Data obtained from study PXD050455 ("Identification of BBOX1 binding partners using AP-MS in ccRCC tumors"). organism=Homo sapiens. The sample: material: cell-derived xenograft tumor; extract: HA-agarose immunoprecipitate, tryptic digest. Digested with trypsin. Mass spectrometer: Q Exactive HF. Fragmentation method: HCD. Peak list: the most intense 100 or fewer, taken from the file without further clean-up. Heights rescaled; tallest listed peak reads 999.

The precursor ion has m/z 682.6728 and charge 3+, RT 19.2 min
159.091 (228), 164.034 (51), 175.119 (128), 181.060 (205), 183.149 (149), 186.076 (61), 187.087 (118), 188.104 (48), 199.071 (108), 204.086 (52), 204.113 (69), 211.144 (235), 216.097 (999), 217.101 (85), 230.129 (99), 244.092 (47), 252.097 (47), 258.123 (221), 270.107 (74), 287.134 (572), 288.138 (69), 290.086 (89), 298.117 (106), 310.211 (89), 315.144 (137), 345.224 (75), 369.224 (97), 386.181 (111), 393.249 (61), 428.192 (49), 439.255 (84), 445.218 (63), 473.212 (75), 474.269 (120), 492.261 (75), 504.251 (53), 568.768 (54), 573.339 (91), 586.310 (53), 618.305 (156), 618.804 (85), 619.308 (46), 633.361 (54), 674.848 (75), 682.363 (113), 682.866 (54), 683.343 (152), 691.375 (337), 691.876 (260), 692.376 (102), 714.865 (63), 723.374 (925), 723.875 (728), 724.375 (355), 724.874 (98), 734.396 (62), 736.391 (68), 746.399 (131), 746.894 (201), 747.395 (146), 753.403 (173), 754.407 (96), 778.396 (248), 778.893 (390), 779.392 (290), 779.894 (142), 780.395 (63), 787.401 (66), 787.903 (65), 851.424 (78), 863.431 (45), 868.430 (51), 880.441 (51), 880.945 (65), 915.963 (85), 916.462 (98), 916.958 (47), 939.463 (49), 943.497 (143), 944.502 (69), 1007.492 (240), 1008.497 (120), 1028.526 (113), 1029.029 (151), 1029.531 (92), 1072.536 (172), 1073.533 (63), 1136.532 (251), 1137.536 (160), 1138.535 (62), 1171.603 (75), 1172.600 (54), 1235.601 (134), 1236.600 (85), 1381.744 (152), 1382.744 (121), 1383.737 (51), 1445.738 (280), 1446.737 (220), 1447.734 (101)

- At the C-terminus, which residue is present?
  Arginine, R.

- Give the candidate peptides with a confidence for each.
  {"SQAWQPLVEGSENKGM(+15.99)LR": 0.98}

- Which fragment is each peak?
  175.119: y1 | 492.261: y4 | 734.396: y6 | 863.431: y7 | 1007.492: y9 | 504.251: y9²⁺ | 1136.532: y10 | 568.768: y10²⁺ | 1235.601: y11 | 618.305: y11²⁺ | 674.848: y12²⁺ | 1445.738: y13 | 723.374: y13²⁺ | 787.401: y14²⁺ | 880.441: y15²⁺ | 915.963: y16²⁺ | 216.097: b2 | 287.134: b3 | 473.212: b4 | 943.497: y9-CH4SO | 1072.536: y10-CH4SO | 1171.603: y11-CH4SO | 586.310: y11-CH4SO²⁺ | 1381.744: y13-CH4SO | 691.375: y13-CH4SO²⁺ | 714.865: y13-NH3²⁺ | 778.396: y14-H2O²⁺ | 778.893: y14-NH3²⁺ | 199.071: b2-NH3 | 270.107: b3-NH3 | 188.104: a2 | 445.218: a4 | 183.149: int(PL-CO) | 211.144: int(PL) | 230.129: int(AW-CO) | 244.092: int(EN) | 258.123: int(AW) | 310.211: int(PLV) | 315.144: int(WQ) | 386.181: int(QAW) | 439.255: int(PLVE) | 159.091: imm(W) | 217.101: b2+i | 288.138: b3+i | 618.804: y11²⁺+i | 619.308: y11²⁺+2i | 691.876: y13-CH4SO²⁺+i | 692.376: y13-CH4SO²⁺+2i | 723.875: y13²⁺+i | 724.375: y13²⁺+2i | 724.874: y13²⁺+3i | 779.392: y14-NH3²⁺+i | 779.894: y14-NH3²⁺+2i | 780.395: y14-NH3²⁺+3i | 787.903: y14²⁺+i | 880.945: y15²⁺+i | 916.462: y16²⁺+i | 916.958: y16²⁺+2i | 944.502: y9-CH4SO+i | 1008.497: y9+i | 1073.533: y10-CH4SO+i | 1137.536: y10+i | 1138.535: y10+2i | 1172.600: y11-CH4SO+i | 1236.600: y11+i | 1382.744: y13-CH4SO+i | 1383.737: y13-CH4SO+2i | 1446.737: y13+i | 1447.734: y13+2i

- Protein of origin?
  Supervillin (SVIL, O95425), residues 928 to 945.

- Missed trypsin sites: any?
  Missed after K14; count 1.